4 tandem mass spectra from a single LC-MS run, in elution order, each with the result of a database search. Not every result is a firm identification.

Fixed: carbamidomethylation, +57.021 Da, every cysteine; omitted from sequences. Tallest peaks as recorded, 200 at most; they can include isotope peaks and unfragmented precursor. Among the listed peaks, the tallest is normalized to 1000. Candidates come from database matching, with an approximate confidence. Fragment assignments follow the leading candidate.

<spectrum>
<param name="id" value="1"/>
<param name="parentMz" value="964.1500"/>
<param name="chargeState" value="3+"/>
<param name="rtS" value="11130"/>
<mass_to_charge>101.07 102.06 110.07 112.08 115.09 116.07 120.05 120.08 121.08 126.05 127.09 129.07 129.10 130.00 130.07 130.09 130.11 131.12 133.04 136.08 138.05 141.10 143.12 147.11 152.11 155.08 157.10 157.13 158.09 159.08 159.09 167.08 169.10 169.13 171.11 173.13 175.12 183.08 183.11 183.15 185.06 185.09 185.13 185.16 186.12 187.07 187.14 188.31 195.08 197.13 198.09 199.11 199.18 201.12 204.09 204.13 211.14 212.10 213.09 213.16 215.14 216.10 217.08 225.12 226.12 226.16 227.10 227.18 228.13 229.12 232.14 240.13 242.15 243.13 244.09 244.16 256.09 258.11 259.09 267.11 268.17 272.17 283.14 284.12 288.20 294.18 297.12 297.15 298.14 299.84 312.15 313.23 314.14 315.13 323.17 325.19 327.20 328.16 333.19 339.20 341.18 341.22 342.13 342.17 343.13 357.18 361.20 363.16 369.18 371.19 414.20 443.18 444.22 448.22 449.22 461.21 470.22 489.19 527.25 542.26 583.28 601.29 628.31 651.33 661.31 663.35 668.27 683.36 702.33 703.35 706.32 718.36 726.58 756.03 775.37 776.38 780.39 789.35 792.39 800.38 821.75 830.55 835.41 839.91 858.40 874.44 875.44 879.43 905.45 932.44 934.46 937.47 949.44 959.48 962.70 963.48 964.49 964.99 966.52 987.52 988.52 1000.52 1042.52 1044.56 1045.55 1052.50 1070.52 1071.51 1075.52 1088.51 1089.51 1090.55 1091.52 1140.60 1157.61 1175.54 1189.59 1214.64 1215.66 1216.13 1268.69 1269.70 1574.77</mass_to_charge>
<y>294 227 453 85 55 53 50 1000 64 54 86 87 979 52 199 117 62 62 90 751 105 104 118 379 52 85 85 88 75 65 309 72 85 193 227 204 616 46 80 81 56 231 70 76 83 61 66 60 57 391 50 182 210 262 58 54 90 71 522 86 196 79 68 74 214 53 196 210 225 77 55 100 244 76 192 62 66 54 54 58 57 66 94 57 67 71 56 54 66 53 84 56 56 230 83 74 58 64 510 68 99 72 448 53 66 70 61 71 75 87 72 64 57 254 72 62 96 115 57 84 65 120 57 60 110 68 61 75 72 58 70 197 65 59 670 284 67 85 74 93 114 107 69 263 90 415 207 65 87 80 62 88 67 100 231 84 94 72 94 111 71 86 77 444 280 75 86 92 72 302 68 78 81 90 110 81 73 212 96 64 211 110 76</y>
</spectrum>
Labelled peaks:
- y1 +K, 147.11
- y2 +W, 333.19
- y3 +D, 448.22
- y6 +GNV, 718.36
- y7 +G, 775.37
- y8 +V, 874.44
- y9 +L, 987.52
- y10 +G, 1044.56
- y11 +L, 1157.61
- y12 +G, 1214.64
- b2 +EG, 187.07
- b11, 1088.51
- y1-18, 129.10
- y1-17, 130.09
- y3-17(2+), 216.10
- y11-17, 1140.60
- b3-18, 256.09
- b4-18, 369.18
- b5-18, 470.22
- b6-18, 527.25
- b11-18, 1070.52
- b11-17, 1071.51
- b14-18(2+), 706.32
- b17-17(2+), 858.40
- a1, 102.06
- a2, 159.08
- int GLG, 228.13
- int APD, 284.12
- int QAP, 297.15
- int DQA, 315.13
- int VGLG, 327.20
- int VGGN, 328.16
- int GLGL, 341.22
- int PDE, 342.13
- imm. Q, 101.07
- imm. F, 120.08
- imm. W, 159.09
- imm. F 13C, 121.08
- int PDE 13C, 343.13
- y3 13C, 449.22
- y7 13C, 776.38
- y8 13C, 875.44
- y9 13C, 988.52
- b11 13C, 1089.51
Proposed peptide: EGSLTGTKDQAPDEFVGLGLVGGNVDWK at M+1 - 0.90

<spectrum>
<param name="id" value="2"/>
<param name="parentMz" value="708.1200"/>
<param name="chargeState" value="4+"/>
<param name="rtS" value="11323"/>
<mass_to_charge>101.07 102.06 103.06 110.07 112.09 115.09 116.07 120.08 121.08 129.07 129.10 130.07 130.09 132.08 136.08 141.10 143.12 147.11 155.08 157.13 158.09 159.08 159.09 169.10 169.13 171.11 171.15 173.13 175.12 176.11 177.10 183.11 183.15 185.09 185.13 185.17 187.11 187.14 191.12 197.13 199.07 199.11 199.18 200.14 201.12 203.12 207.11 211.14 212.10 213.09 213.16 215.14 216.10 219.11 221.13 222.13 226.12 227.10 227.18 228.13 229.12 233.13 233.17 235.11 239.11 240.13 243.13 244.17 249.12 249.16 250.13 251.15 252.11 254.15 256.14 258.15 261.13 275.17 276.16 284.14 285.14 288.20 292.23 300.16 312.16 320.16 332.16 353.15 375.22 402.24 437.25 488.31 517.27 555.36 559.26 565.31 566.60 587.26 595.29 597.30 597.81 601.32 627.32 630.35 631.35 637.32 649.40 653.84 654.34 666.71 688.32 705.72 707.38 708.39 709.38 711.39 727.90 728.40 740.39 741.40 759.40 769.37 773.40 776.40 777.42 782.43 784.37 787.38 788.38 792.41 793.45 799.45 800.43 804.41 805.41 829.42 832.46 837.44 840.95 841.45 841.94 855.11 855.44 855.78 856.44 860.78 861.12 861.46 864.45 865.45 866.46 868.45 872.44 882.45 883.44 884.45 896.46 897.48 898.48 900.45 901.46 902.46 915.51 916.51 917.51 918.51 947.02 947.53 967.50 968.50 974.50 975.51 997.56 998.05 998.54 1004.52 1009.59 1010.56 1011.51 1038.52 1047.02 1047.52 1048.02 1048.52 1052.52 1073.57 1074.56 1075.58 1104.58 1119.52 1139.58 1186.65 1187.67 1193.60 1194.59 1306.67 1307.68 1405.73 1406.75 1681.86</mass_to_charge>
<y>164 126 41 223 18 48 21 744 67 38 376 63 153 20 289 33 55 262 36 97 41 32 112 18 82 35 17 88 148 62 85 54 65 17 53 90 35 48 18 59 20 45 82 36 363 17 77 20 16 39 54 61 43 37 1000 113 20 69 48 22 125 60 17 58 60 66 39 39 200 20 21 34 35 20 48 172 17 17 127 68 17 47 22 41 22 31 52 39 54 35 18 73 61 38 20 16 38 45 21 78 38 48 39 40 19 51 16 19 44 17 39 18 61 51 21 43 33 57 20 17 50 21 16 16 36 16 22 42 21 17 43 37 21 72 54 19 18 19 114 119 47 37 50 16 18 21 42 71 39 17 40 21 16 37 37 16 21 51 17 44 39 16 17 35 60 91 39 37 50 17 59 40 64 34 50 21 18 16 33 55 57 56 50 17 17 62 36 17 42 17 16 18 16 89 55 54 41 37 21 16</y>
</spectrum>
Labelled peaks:
- y1 +K, 147.11
- y2 +E, 276.16
- y3 +V, 375.22
- y4 +L, 488.31
- y7 +PVD, 799.45
- y12(2+), 727.90
- y13(2+) +E, 792.41
- y14(2+) +P, 840.95
- y15(2+) +L, 897.48
- y16(2+) +V, 947.02
- y17(2+) +T, 997.56
- y22(3+), 860.78
- b2 +TF, 249.12
- b3 +A, 320.16
- y1-18, 129.10
- y1-17, 130.09
- y2-18, 258.15
- y7-17, 782.43
- y10-17(2+), 627.32
- y14-17(2+), 832.46
- b19-18(2+), 1104.58
- a2, 221.13
- int AL-28, 157.13
- int PV-28, 169.13
- int TV-28, 173.13
- int TV-18, 183.11
- int LP-28, 183.15
- int AL, 185.13
- int VL-28, 185.17
- int FA-28, 191.12
- int PV, 197.13
- int PE-28, 199.11
- int TV, 201.12
- int AY-28, 207.11
- int LP, 211.14
- int VL, 213.16
- int LE-28, 215.14
- int TN, 216.10
- int FA, 219.11
- int PE, 227.10
- int DL, 229.12
- int AY, 235.11
- int HT, 239.11
- int LE, 243.13
- int NH, 252.11
- int WP-28, 256.14
- int WP, 284.14
- int PVD, 312.16
- int TNH, 353.15
- imm. E, 102.06
- imm. H, 110.07
- imm. R-17, 112.09
- imm. F, 120.08
- imm. Y, 136.08
- imm. W, 159.09
- imm. F 13C, 121.08
- a2 13C, 222.13
- b2 13C, 250.13
- int WP 13C, 285.14
- y12(2+) 13C, 728.40
- y14(2+) 13C, 841.45
- y22(3+) 13C, 861.12
- y22(3+) 13C2, 861.46
- y16(2+) 13C, 947.53
Proposed peptide: TFAYTNHTVLPEALERWPVDLVEK at M+1 - 0.70 or TFAYTN[+0.9840]HTVLPEALERWPVDLVEK - 0.15

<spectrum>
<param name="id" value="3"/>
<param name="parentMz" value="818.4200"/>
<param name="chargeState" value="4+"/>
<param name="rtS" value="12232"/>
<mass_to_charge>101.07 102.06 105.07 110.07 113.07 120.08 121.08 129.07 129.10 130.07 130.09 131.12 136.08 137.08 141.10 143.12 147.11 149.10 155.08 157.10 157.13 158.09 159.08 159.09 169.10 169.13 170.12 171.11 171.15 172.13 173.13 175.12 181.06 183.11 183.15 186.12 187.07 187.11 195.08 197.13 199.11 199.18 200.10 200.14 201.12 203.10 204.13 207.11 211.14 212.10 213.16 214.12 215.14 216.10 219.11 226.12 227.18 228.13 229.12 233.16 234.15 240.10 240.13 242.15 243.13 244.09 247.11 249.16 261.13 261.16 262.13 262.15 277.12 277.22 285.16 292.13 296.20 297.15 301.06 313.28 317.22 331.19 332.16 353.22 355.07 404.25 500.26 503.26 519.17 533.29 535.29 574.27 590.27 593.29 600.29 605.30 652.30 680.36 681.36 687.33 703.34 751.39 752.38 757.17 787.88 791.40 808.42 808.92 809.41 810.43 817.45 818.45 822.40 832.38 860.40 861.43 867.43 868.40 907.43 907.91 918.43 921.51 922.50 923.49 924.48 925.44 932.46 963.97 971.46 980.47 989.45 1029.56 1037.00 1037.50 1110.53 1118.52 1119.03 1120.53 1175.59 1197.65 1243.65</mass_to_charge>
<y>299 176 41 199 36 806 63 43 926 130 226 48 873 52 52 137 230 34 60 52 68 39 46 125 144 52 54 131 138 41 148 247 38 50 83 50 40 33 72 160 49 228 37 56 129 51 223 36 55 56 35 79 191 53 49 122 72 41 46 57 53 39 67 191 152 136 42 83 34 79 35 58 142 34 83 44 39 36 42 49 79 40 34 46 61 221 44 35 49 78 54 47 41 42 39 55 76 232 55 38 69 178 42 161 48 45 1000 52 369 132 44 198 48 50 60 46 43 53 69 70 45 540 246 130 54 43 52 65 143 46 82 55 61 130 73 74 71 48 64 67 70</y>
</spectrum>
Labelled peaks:
- y1 +K, 147.11
- y2 +G, 204.13
- y3 +L, 317.22
- y4 +S, 404.25
- y5 +E, 533.29
- y6 +F, 680.36
- y7 +A, 751.39
- y8 +G, 808.42
- y9 +L, 921.51
- y11 +YL, 1197.65
- y25(3+), 980.47
- b2 +TT, 203.10
- b3 +K, 331.19
- b5 +NE, 574.27
- b6 +E, 703.34
- b7 +E, 832.38
- b17(2+), 1037.00
- b18(2+) +Y, 1118.52
- y1-18, 129.10
- y1-17, 130.09
- y2-18, 186.12
- y2-17, 187.11
- y8-17, 791.40
- b3-18(2+), 157.10
- b4-18(2+), 214.12
- b15-17(2+), 907.43
- b16-17(2+), 963.97
- int GA, 129.07
- int LG-28, 143.12
- int LG, 171.11
- int SL-28, 173.13
- int SL-18, 183.11
- int LL-28, 199.18
- int SL, 201.12
- int EL-28, 215.14
- int NE-28, 216.10
- int AF, 219.11
- int LL, 227.18
- int LQ, 242.15
- int EL, 243.13
- int NE, 244.09
- int FE, 277.12
- imm. Q, 101.07
- imm. E, 102.06
- imm. F, 120.08
- imm. Y, 136.08
- imm. F 13C, 121.08
- imm. Y 13C, 137.08
- y6 13C, 681.36
- y9 13C, 922.50
- b17(2+) 13C, 1037.50
- b18(2+) 13C, 1119.03
Proposed peptide: TTKNEEENEKEKELQLEYLLGAFESLGK at M+1 - 0.90

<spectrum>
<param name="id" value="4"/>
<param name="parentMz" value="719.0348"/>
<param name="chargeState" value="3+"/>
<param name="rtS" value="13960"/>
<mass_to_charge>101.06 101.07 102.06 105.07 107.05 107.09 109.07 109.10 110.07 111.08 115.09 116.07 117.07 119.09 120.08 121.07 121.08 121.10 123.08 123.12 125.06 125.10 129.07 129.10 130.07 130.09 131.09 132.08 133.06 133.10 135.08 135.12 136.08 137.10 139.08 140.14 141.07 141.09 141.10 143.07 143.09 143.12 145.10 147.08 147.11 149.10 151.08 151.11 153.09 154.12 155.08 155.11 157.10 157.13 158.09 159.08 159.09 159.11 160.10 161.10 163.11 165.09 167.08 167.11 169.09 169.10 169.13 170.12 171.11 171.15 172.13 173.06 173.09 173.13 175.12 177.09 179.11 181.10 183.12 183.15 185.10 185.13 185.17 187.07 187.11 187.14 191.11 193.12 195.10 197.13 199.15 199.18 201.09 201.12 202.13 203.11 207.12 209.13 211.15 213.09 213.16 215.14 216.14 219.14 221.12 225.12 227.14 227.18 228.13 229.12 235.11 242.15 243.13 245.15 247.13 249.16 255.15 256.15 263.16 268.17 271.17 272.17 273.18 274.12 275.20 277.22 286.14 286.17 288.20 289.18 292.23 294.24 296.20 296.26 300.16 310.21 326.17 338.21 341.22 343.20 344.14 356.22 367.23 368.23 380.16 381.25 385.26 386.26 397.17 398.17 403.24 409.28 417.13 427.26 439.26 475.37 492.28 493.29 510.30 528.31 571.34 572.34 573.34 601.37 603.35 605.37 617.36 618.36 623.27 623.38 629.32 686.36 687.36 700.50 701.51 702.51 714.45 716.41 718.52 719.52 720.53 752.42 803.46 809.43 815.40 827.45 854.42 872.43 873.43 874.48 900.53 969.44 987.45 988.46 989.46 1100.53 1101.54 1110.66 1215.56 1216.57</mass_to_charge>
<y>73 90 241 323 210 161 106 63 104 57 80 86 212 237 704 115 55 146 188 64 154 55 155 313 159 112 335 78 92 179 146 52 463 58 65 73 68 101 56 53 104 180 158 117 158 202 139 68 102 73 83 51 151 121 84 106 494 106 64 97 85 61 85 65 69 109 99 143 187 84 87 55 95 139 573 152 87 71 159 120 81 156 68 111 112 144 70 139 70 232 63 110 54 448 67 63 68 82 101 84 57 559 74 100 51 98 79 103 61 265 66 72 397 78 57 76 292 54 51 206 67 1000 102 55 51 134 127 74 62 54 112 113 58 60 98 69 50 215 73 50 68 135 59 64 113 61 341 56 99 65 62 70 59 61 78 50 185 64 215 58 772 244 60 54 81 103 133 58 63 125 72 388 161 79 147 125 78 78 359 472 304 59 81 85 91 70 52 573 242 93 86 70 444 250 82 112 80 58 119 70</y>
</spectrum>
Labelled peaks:
- y1 +R, 175.12
- y2 +P, 272.17
- y3 +L, 385.26
- y4 +W, 571.34
- y4(2+), 286.17
- y5 +D, 686.36
- y6 +E, 815.40
- y7 +G, 872.43
- y8 +D, 987.45
- y9 +L, 1100.53
- y10 +D, 1215.56
- b2 +EL, 243.13
- b3 +L, 356.22
- b4 +A, 427.26
- b5 +T, 528.31
- b8 +LEG, 827.45
- y1-17, 158.09
- y2-17, 255.15
- y3-17, 368.23
- y7-18, 854.42
- y8-18, 969.44
- b2-18, 225.12
- b3-18, 338.21
- b5-18, 510.30
- b6-18, 623.38
- b7-18, 752.42
- b8-18, 809.43
- a1, 102.06
- a2, 215.14
- int GLD, 286.14
- int LEG, 300.16
- int DLD, 344.14
- int DGED, 417.13
- imm. W, 159.09
- imm. W 13C, 160.10
- a2 13C, 216.14
- y2-17 13C, 256.15
- y2 13C, 273.18
- y3 13C, 386.26
- y4 13C, 572.34
- y4 13C2, 573.34
- y5 13C, 687.36
- y7 13C, 873.43
- y8 13C, 988.46
- y8 13C2, 989.46
- y9 13C, 1101.54
Proposed peptide: ELLATLEGLDLDGEDWLPR - 0.99

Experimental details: Organism: Homo sapiens. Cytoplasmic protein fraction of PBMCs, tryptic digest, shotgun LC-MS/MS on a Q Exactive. Sample details: material: peripheral blood mononuclear cells; treatment: inflammatory stimulation plus dexamethasone; extract: cytoplasmic proteins. Protein cleavage by trypsin. The experiment used HCD for fragmentation.